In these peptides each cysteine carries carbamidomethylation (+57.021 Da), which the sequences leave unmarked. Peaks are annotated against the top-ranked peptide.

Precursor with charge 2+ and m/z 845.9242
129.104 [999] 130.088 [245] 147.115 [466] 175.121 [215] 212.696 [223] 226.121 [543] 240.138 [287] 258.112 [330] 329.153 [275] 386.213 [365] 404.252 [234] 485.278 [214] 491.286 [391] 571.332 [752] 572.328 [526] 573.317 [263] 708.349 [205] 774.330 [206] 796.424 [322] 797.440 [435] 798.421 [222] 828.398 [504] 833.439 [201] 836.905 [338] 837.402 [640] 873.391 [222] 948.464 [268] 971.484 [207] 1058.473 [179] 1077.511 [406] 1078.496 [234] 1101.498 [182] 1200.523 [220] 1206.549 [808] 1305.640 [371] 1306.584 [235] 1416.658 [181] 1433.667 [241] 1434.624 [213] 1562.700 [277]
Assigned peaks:
129.104 → y1-18
130.088 → y1-17
147.115 → y1
240.138 → b2-18
258.112 → int(EQ)
404.252 → y4
485.278 → b4
491.286 → y5
573.317 → y6-17
708.349 → y13-18^2
833.439 → y8
836.905 → precursor-18^2
837.402 → precursor-17^2
948.464 → y9
1077.511 → y10
1200.523 → b10
1206.549 → y11
1305.640 → y12
1416.658 → y13-17
1433.667 → y13
1562.700 → y14
ID: KEQVEEDNEVSSGLK
Match confidence: high, 99%
Modifications: none
Mass error: +16.6 ppm
Share of listed intensity explained: 56%
Backbone bonds with an ion: 10 of 14
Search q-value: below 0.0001
Protein: Golgin subfamily B member 1 (GOLGB1, Q14789)
Protein positions: 946-960
Protein's organism: Homo sapiens
Order taken from the database: N8-V10, S12-L14

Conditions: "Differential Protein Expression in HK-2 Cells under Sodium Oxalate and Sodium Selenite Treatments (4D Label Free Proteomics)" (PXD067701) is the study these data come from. The sample originates from Homo sapiens. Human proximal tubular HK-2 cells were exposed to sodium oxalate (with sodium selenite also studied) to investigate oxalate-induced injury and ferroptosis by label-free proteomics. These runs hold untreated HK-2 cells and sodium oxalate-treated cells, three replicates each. Cleaved with trypsin. MS2 spectra: HCD, acquired on Q Exactive.